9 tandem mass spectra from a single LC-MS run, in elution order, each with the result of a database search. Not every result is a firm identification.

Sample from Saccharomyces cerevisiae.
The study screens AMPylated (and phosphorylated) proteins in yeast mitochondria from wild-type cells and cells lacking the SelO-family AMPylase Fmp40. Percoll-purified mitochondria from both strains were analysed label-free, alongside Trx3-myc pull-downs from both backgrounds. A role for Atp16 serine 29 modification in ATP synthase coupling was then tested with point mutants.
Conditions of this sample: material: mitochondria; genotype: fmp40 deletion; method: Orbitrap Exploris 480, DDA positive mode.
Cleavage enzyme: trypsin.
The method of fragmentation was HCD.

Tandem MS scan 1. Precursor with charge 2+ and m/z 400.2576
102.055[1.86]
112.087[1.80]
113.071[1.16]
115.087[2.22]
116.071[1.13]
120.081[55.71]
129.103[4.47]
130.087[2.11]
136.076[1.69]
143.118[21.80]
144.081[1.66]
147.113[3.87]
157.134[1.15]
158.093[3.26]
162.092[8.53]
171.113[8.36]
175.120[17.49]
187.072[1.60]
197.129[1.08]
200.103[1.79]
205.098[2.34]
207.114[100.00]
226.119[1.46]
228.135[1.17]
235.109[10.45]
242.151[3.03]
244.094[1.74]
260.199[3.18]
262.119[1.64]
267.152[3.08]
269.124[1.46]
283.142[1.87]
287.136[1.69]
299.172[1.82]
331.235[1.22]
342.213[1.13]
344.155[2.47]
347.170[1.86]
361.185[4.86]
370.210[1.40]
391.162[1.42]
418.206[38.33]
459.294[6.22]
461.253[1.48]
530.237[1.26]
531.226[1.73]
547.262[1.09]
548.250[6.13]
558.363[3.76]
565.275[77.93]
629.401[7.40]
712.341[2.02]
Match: GLAVGAALK
Match confidence: fairly high
Fragment matches: 129.103: y1-H2O+, 130.087: y1-NH3+, 143.118: a2+, 147.113: y1+, 171.113: b2+, 242.151: b3+, 260.199: y2+, 331.235: y3+, 459.294: y5+, 558.363: y6+, 629.401: y7+

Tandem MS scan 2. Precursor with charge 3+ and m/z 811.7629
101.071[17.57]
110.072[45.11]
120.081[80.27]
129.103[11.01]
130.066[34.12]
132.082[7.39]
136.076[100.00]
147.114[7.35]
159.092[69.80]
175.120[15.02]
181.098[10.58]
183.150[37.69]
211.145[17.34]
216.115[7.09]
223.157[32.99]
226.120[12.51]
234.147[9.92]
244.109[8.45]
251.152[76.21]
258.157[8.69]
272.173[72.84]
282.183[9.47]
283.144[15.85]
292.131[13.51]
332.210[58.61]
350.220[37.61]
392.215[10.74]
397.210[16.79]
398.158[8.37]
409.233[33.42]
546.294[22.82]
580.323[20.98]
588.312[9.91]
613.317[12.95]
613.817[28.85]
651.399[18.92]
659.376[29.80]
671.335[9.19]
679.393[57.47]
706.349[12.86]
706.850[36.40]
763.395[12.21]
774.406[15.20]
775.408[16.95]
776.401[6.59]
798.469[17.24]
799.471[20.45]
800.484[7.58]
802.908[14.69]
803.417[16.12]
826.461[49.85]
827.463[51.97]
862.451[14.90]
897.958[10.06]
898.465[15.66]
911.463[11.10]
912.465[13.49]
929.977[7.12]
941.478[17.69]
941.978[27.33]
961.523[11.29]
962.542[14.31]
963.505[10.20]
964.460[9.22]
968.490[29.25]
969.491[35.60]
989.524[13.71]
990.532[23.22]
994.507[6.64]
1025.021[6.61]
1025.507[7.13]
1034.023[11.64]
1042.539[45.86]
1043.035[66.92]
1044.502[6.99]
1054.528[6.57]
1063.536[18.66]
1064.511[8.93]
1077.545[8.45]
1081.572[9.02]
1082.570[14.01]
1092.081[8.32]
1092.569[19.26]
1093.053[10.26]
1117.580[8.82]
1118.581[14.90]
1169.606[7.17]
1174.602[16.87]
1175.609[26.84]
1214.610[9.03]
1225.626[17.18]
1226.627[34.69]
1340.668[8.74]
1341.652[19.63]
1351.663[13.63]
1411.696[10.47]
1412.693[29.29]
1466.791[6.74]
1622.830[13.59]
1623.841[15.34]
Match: unidentified

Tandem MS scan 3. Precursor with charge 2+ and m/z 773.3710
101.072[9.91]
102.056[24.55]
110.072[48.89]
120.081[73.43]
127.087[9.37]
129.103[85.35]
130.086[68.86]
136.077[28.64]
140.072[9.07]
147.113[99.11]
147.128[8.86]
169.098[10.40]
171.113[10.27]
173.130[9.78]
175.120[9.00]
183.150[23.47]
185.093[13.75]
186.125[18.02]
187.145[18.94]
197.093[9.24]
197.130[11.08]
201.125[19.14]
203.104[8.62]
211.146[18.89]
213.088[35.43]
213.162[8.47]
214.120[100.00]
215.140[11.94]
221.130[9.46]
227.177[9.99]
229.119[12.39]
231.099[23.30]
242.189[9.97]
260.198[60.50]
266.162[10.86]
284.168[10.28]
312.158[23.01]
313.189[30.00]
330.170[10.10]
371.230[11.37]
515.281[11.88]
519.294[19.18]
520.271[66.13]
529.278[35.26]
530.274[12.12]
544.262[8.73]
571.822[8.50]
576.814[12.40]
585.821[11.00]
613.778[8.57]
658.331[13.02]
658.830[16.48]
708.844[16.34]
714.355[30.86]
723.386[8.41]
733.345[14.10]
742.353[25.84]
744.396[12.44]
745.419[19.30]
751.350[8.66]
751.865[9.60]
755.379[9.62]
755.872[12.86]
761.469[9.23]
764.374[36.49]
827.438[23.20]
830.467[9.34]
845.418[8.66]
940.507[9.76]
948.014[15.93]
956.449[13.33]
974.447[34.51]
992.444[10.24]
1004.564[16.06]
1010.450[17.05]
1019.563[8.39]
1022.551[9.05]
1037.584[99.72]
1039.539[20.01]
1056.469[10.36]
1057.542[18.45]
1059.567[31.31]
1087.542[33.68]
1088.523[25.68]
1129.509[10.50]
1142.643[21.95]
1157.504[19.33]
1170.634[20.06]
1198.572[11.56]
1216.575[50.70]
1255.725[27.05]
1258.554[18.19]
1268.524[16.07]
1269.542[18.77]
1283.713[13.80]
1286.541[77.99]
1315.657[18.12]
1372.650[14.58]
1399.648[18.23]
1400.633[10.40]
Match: ETVELESEAFELK, carrying a sodium ion in place of a proton (+21.982 Da) at an undetermined site
Match confidence: fairly high
Fragment matches: 102.056: a1+, 120.081: F immonium, 129.103: y1-H2O+, 130.086: y1-NH3+, 147.113: y1+, 203.104: a2+, 213.088: b2-H2O+, 231.099: b2+, 242.189: y2-H2O+, 260.198: y2+, 312.158: b3-H2O+, 330.170: b3+, 371.230: y3-H2O+, 519.294: y4-NH3+, 544.262: y9++, 658.331: y11++, 658.830: y11++ isotope, 708.844: y12++, 764.374: precursor-H2O++, 845.418: y7+, 956.449: y8-H2O+, 974.447: y8+, 1010.450: b9+, 1087.542: y9+, 1129.509: a10+, 1157.504: b10+, 1198.572: y10-H2O+, 1216.575: y10+, 1258.554: a11+, 1268.524: b11-H2O+, 1286.541: b11+, 1315.657: y11+, 1399.648: b12+

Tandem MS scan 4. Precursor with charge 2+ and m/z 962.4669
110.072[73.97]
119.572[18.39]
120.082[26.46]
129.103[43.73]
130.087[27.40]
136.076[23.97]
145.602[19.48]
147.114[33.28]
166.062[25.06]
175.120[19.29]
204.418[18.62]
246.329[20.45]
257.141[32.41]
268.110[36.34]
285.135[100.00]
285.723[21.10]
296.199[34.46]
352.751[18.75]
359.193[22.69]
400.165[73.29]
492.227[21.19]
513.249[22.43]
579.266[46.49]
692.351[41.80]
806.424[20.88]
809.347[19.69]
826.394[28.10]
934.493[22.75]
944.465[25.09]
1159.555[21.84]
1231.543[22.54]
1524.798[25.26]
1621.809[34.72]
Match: FHDLQNAYEILSDETK selected as M+1
Match confidence: high
Fragment matches: 110.072: H immonium, 120.082: F immonium, 129.103: y1-H2O+, 130.087: y1-NH3+, 136.076: Y immonium, 147.114: y1+, 257.141: a2+, 285.135: b2+, 359.193: y3-H2O+, 400.165: b3+, 492.227: y4+, 513.249: b4+, 579.266: y5+, 692.351: y6+, 826.394: b7+

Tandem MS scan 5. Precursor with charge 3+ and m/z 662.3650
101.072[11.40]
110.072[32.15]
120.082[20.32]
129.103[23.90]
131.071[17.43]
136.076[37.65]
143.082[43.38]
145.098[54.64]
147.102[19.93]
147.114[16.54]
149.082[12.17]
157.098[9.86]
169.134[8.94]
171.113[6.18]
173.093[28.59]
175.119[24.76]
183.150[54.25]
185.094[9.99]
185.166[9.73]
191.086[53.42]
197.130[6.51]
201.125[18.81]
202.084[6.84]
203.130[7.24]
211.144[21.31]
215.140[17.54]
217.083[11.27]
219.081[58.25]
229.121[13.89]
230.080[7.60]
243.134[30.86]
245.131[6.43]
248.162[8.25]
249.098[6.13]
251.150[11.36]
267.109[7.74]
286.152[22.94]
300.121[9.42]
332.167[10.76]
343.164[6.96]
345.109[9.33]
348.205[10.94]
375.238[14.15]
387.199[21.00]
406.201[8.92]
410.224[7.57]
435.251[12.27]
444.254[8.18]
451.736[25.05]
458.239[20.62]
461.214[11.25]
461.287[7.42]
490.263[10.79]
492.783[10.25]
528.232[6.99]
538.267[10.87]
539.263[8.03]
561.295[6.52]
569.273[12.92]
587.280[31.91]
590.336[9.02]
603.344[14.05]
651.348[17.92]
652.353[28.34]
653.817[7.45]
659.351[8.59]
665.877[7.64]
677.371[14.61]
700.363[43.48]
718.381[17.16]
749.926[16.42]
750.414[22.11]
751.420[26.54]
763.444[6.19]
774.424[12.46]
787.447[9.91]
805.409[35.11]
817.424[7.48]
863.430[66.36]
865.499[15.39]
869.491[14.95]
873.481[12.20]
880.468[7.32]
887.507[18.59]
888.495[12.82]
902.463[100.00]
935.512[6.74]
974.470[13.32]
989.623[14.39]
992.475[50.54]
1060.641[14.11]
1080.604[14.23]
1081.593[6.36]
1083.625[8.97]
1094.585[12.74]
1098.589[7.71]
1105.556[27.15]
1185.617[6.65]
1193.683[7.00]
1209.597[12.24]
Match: PLPLHLESPVPSDIDISR
Match confidence: high
Fragment matches: 110.072: H immonium, 175.119: y1+, 183.150: a2+, 211.144: b2+, 300.121: internal-PSD, 348.205: internal-PLH, 375.238: y3+, 435.251: b8-H2O++, 444.254: b8++, 451.736: y8++, 461.287: internal-LPLH, 490.263: y4+, 492.783: b9++, 528.232: internal-PSDID, 590.336: internal-PLHLE, 603.344: y5+, 700.363: y6-H2O+, 718.381: y6+, 805.409: y7+, 869.491: b8-H2O+, 887.507: b8+, 902.463: y8+, 935.512: y17-H2O++, 1083.625: b10+, 1098.589: y10+, 1185.617: y11+

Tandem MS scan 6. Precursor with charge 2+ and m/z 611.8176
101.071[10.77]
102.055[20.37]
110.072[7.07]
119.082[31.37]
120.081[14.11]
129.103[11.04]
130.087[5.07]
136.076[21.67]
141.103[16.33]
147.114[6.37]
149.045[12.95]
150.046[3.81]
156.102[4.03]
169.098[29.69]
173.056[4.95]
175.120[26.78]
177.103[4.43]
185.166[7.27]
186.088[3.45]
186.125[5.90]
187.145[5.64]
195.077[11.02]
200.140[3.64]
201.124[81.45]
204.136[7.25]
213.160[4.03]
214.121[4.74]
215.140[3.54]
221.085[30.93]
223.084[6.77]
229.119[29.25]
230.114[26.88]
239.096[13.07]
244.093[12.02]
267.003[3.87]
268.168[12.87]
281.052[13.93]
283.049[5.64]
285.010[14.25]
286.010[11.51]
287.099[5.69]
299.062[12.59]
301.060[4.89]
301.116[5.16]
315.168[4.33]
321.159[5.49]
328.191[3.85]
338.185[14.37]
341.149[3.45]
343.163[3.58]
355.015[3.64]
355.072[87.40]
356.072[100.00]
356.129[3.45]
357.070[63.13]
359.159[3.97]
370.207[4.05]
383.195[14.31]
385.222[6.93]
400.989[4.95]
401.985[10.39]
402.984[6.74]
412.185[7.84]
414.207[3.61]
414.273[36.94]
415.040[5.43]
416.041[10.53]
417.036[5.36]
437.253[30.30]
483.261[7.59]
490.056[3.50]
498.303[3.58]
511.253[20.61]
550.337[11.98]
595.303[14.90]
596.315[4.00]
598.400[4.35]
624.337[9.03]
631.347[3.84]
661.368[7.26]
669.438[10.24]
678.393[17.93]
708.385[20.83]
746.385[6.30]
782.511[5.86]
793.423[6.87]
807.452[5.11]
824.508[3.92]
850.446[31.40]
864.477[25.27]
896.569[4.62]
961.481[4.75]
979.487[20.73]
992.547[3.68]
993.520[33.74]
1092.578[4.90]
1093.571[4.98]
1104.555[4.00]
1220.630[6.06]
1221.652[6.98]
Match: TQEGVISFWR
Match confidence: fairly high
Fragment matches: 101.071: Q immonium, 102.055: E immonium, 120.081: F immonium, 175.120: y1+, 230.114: b2+, 341.149: b3-H2O+, 359.159: b3+, 595.303: y4+, 708.385: y5+, 807.452: y6+, 864.477: y7+, 993.520: y8+, 1104.555: y9-NH3+

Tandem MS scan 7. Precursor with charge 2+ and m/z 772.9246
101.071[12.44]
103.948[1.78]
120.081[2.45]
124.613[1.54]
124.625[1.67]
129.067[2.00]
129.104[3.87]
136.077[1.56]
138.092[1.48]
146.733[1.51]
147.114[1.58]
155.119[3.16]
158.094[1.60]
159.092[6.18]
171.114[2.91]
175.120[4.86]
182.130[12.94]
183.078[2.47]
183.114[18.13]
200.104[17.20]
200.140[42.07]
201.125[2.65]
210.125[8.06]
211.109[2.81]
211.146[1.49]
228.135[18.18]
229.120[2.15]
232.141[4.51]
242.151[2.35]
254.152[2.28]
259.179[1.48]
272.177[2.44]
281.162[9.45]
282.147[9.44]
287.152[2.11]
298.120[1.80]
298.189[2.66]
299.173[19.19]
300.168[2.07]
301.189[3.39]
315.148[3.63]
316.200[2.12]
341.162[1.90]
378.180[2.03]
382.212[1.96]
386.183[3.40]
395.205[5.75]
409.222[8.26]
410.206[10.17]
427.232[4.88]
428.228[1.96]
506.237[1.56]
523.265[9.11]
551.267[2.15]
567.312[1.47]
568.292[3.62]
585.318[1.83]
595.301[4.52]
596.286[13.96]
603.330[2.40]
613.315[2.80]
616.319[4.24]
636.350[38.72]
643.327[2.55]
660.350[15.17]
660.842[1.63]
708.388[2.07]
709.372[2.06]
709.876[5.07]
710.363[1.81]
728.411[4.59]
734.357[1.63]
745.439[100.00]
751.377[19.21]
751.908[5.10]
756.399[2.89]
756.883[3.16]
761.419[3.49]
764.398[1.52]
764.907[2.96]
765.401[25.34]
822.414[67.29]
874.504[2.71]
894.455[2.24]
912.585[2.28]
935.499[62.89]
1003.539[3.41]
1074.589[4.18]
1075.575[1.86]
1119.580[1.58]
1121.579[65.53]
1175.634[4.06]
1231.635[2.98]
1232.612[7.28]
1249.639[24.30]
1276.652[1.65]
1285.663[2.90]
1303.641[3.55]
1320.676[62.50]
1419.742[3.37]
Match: LGAQTAEIAEFLGPK
Match confidence: medium
Fragment matches: 101.071: Q immonium, 120.081: F immonium, 129.104: y1-H2O+, 147.114: y1+, 171.114: b2+, 242.151: b3+, 301.189: y3+, 761.419: y7+, 764.398: precursor-NH3++, 874.504: y8+, 1003.539: y9+, 1074.589: y10+, 1175.634: y11+, 1285.663: y12-H2O+

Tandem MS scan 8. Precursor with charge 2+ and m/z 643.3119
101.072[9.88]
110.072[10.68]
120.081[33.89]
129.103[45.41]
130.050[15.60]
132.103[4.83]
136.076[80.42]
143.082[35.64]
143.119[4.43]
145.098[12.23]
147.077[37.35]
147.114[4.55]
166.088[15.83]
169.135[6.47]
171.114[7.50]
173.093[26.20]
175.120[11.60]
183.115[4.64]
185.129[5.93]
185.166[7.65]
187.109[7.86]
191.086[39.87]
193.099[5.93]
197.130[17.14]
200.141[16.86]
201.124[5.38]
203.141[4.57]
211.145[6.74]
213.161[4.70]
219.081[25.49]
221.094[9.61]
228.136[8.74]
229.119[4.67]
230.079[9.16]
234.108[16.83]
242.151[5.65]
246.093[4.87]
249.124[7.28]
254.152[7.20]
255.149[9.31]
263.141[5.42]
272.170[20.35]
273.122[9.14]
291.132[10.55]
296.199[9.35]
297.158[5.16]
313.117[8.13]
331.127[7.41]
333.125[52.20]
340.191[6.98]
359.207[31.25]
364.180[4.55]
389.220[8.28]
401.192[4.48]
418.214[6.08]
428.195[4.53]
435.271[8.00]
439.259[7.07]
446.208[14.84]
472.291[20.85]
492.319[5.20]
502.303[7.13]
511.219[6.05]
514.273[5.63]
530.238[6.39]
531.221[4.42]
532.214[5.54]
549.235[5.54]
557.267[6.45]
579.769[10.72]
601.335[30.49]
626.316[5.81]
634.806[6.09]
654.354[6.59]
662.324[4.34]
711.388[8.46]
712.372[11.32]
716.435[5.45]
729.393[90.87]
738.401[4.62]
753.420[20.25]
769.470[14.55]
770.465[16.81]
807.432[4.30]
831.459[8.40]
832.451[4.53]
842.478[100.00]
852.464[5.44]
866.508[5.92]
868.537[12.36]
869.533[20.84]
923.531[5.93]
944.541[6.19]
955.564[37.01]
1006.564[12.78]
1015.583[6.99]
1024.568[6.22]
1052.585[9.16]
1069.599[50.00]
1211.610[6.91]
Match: NDTFALIGYGSQ
Match confidence: fairly high
Fragment matches: 101.072: Q immonium, 120.081: F immonium, 130.050: y1-NH3+, 136.076: Y immonium, 147.077: y1+, 230.079: b2+, 234.108: y2+, 273.122: y3-H2O+, 291.132: y3+, 313.117: b3-H2O+, 331.127: b3+, 511.219: y5+, 531.221: b5-H2O+, 549.235: b5+, 662.324: b6+

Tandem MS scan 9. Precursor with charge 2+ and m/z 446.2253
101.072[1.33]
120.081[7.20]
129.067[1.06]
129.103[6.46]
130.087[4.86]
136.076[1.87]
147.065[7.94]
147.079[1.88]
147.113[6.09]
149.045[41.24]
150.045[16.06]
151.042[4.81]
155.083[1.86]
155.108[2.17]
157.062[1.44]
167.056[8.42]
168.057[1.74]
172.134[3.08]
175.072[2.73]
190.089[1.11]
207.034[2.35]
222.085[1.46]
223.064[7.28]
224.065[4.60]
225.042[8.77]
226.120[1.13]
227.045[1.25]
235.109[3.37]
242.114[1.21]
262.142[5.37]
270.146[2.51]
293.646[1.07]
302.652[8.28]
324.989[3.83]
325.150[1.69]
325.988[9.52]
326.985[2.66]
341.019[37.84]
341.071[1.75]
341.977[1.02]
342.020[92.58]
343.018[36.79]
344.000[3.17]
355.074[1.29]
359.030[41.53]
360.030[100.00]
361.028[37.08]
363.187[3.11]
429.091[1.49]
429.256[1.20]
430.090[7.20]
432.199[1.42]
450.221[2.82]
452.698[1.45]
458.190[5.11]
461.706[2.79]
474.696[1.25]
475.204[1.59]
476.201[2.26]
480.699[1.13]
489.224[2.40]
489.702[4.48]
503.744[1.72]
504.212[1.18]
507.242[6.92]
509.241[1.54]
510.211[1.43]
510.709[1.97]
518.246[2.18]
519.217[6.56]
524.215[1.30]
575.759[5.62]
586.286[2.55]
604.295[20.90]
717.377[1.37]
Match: SSLPGSTDK
Match confidence: fairly high
Fragment matches: 129.103: y1-H2O+, 130.087: y1-NH3+, 147.079: a2+, 147.113: y1+, 157.062: b2-H2O+, 175.072: b2+, 262.142: y2+, 270.146: b3-H2O+, 293.646: y6-H2O++, 302.652: y6++, 363.187: y3+, 450.221: y4+, 507.242: y5+, 586.286: y6-H2O+, 604.295: y6+, 717.377: y7+